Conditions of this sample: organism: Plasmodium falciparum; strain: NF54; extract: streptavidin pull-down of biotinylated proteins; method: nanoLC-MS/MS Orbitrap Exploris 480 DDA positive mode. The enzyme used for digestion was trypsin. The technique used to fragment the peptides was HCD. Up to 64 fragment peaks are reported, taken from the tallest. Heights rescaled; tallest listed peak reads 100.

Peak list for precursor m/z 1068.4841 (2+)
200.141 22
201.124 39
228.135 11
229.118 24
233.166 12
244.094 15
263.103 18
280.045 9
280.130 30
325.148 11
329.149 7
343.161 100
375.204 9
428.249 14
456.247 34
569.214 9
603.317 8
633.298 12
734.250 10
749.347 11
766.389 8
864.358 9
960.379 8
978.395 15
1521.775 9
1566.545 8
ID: DINIFYIDDNYNENLFN - 90%
Theoretical neutral mass: 2134.9484 Da; Precursor error: +2.5 ppm; Bonds covered: 6 of 16; Measured neutral mass: 2134.954 Da; Residues whose order the peaks leave open: D1-I2, I7-L15, F16-N17
Peak assignments: 200.141 internal-IN-CO; 201.124 a2; 228.135 internal-IN; 229.118 b2; 244.094 internal-NE; 263.103 y2-NH3; 280.130 y2; 325.148 b3-H2O; 343.161 b3; 375.204 y3-H2O; 428.249 a4; 456.247 b4; 603.317 b5; 749.347 b6-NH3; 766.389 b6